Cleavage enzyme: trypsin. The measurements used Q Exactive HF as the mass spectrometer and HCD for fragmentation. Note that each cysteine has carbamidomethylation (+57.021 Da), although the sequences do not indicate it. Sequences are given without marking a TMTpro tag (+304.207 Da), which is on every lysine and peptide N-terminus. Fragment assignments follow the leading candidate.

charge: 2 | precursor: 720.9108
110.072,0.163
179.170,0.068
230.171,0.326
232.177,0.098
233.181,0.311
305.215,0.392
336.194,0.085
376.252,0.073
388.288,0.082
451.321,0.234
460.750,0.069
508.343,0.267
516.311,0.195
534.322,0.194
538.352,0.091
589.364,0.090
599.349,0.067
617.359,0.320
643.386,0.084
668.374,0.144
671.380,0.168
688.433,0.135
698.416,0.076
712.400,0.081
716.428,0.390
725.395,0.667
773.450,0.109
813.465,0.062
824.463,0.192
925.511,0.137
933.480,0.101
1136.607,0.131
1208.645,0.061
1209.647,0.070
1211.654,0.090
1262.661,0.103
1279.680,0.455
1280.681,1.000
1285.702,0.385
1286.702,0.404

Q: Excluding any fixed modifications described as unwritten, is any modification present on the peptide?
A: No.

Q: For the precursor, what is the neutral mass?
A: Mass (neutral) 1439.807 Da, computed as (m/z − 1.00728) × 2.

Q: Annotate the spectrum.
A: tag ion 305.22 | y1 451.32 | y2 508.34 | b2 516.31 | a3 589.36 | b3-H2O 599.35 | b3 617.36 | y3 668.37 | a4 688.43 | b4-H2O 698.42 | prec-NH3^2+ 712.40 | b4 716.43 | y4 725.40 | b5 773.45 | y5 824.46 | y6 925.51 | b6 933.48

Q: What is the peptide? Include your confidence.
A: PNTVGCGK
Probability correct: 0.99

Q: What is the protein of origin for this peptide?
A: La-related protein 4B (LARP4B, Q92615), residues 674 to 681.

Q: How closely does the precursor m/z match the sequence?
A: With a calculated m/z of 720.9099, the error comes to +1.3 ppm.

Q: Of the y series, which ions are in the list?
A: y1, y2, y3, y4, y5 and y6.

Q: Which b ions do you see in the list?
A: b2, b3, b4, b5 and b6.